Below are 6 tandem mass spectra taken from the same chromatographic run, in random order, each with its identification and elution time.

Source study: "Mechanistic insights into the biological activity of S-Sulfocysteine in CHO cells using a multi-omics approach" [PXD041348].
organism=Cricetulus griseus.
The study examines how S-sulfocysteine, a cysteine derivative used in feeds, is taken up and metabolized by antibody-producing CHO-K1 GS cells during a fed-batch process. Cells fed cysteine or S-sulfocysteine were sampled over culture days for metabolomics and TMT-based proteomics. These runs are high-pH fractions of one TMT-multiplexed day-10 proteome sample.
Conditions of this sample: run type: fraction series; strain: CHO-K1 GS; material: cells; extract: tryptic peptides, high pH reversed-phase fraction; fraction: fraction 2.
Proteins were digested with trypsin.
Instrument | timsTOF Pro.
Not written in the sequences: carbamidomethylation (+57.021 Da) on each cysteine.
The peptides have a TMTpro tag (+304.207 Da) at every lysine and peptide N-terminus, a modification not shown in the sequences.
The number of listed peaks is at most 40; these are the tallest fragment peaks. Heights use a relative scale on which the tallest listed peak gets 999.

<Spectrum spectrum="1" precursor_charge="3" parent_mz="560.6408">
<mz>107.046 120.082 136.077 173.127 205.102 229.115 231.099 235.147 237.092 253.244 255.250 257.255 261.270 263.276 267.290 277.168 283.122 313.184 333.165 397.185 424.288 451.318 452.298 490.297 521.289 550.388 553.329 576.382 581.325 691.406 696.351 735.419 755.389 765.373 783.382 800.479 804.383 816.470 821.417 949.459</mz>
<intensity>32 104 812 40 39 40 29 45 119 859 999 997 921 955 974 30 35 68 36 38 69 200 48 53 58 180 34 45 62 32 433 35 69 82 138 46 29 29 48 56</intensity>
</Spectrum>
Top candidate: FEDSPSYVK (prob. 99%)
Annotation: F immonium 120.082 | Y immonium 136.077 | a1 424.288 | y1 451.318 | y2 550.388 | a2 553.329 | b2 581.325 | b3 696.351 | a4 755.389 | b4-H2O 765.373 | b4 783.382 | y4 800.479 | b6-H2O 949.459
Retention time: 93.3 min

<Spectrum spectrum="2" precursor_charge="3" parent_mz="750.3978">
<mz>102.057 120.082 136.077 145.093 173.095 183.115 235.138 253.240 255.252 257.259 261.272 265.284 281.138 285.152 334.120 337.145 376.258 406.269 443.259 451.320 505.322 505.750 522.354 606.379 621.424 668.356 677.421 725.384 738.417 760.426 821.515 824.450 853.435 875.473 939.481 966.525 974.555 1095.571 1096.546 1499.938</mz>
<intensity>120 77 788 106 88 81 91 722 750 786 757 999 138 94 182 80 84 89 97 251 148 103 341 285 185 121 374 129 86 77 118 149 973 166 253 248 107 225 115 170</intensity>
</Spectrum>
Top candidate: AYEGQIEMMAAEVAK (prob. 99%)
Annotation: Y immonium 136.077 | b1 376.258 | y1 451.320 | y2-NH3 505.322 | y2 522.354 | y3 621.424 | b3 668.356 | b4 725.384 | y5 821.515 | b5 853.435 | b6 966.525 | b7 1095.571
Retention time: 140.9 min

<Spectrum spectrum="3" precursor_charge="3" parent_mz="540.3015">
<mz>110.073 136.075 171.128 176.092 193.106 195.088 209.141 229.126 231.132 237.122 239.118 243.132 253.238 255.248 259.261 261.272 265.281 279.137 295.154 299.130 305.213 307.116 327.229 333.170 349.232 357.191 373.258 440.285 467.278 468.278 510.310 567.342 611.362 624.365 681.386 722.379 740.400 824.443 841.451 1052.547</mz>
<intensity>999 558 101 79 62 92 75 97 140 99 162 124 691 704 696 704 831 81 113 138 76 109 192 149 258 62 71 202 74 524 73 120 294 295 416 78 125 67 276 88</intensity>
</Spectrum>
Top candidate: YVGGPTETHVVR (prob. 99%)
Annotation: H immonium 110.073 | Y immonium 136.075 | tag ion 305.213 | y3 373.258 | a1 440.285 | b1 468.278 | y4 510.310 | b2 567.342 | y5 611.362 | b3 624.365 | b4 681.386 | y6 740.400 | y7 841.451 | y10 1052.547
Retention time: 59.4 min

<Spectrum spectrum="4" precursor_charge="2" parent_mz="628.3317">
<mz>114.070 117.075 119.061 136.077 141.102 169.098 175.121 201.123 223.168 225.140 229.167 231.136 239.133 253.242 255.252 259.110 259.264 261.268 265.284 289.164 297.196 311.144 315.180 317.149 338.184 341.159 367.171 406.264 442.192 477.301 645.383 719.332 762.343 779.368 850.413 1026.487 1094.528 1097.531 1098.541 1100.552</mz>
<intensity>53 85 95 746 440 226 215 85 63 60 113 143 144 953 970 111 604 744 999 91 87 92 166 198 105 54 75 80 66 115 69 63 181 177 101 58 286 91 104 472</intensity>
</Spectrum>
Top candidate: TAPAGSEYR (prob. 99%)
Annotation: Y immonium 136.077 | y1 175.121 | y2 338.184 | b1 406.264 | b2 477.301 | b4 645.383 | y7-NH3 762.343 | y7 779.368 | y8 850.413
Retention time: 39.1 min

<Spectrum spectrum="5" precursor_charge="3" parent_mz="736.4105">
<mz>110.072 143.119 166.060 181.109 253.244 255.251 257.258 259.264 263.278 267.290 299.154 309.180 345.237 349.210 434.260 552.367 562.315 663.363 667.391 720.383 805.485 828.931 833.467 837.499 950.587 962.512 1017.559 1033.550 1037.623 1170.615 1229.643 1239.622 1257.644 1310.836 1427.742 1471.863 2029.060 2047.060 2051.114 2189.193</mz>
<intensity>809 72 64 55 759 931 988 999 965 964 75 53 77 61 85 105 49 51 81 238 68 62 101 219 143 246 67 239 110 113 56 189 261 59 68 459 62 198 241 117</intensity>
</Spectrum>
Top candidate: EQTGLEAHSLGLDTK (prob. 99%)
Annotation: H immonium 110.072 | b1 434.260 | y2 552.367 | b2 562.315 | b3 663.363 | y3 667.391 | b4 720.383 | b5 833.467 | y5 837.499 | y6 950.587 | b6 962.512 | b7 1033.550 | y7 1037.623 | b8 1170.615 | a9 1229.643 | b9-H2O 1239.622 | b9 1257.644 | b11 1427.742
Retention time: 91.8 min

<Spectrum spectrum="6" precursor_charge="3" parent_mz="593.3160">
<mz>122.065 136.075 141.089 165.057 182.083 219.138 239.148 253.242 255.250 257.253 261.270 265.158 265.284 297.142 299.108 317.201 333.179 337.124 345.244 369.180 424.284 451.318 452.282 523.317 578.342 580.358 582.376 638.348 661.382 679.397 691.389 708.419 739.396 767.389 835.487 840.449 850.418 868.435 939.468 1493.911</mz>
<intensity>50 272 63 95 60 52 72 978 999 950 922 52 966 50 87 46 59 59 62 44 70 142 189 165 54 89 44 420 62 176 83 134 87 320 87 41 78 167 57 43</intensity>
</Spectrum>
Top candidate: FADETAMQEK (prob. 99%)
Annotation: a1 424.284 | y1 451.318 | b1 452.282 | b2 523.317 | y2 580.358 | b3 638.348 | y3-NH3 691.389 | y3 708.419 | a4 739.396 | b4 767.389 | b5-H2O 850.418 | b5 868.435 | b6 939.468
Retention time: 90.3 min